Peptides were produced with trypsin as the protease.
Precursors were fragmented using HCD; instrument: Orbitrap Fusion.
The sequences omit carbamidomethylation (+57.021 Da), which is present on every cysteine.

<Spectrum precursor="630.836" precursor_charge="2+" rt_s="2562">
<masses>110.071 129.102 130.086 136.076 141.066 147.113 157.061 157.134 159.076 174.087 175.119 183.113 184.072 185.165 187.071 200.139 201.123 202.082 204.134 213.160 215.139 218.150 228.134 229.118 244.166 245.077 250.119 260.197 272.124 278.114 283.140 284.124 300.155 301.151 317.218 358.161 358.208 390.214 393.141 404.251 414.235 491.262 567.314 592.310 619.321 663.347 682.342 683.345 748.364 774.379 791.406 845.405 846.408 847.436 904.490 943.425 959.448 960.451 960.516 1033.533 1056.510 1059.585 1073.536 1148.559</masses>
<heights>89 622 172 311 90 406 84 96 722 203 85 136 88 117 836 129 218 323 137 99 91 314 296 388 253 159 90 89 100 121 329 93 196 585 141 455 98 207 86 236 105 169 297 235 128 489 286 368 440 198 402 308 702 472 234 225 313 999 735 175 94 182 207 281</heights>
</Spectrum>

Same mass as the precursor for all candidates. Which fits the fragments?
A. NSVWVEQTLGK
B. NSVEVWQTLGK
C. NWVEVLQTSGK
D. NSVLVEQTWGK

Answer: D, NSVLVEQTWGK.

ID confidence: high, 99%
Fragment annotation: 960.516 = y8; 129.102 = y1-H2O; 301.151 = b3; 847.436 = y7; 748.364 = y6; 147.113 = y1; 283.140 = b3-H2O; 202.082 = b2; 390.214 = y3; 174.087 = a2; 1059.585 = y9; 130.086 = y1-NH3; 491.262 = y4; 204.134 = y2; 619.321 = y5; 414.235 = b4; 284.124 = b3-NH3; 184.072 = b2-H2O
Apparently also in the isolation window: DALNYDYSVAK (2+), giving 187.071 = b2; 218.150 = y2; 300.155 = b3; 317.218 = y3; 404.251 = y4; 567.314 = y5; 682.342 = y6; 845.405 = y7; 959.448 = y8